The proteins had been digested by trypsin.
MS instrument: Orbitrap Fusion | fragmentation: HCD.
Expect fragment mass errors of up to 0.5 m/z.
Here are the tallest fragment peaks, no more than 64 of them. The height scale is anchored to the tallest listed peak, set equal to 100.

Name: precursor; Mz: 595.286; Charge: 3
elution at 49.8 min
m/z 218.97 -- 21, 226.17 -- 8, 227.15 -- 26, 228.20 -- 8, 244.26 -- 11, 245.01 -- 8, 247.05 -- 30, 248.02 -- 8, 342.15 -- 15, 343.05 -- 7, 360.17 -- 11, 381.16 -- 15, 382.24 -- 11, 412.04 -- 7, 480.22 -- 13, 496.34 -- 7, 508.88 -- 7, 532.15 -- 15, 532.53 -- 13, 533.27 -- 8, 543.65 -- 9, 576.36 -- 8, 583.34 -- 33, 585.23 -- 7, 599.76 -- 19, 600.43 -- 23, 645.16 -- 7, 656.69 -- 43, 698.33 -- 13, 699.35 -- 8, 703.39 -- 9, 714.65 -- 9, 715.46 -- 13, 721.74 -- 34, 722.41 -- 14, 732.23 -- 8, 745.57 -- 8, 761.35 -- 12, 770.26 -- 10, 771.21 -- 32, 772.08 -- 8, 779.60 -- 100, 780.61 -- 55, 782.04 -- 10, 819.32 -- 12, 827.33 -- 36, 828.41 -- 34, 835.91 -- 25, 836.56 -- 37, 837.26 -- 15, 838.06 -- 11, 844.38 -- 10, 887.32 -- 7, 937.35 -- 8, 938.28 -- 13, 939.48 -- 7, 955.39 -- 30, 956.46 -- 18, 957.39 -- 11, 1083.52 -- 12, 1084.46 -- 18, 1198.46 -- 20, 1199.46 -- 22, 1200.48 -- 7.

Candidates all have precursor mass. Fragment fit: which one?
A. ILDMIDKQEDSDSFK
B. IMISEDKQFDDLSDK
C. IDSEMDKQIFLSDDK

A

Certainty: 0.99
Assignments:
y(3) 381.16
y(4) 496.34
y(5) 583.34
y(6) 698.33
y(7) 827.33
y(8) 955.39
y(9) 1083.52
y(10) 1198.46
y(10)++ 599.76
y(11)++ 656.69
y(12)++ 721.74
y(13)++ 779.60
y(14)++ 835.91
b(2) 227.15
b(3) 342.15
b(9)++ 543.65
b(14)++ 819.32
y(8)-H2O 937.35
y(6) iso1 699.35
y(8) iso1 956.46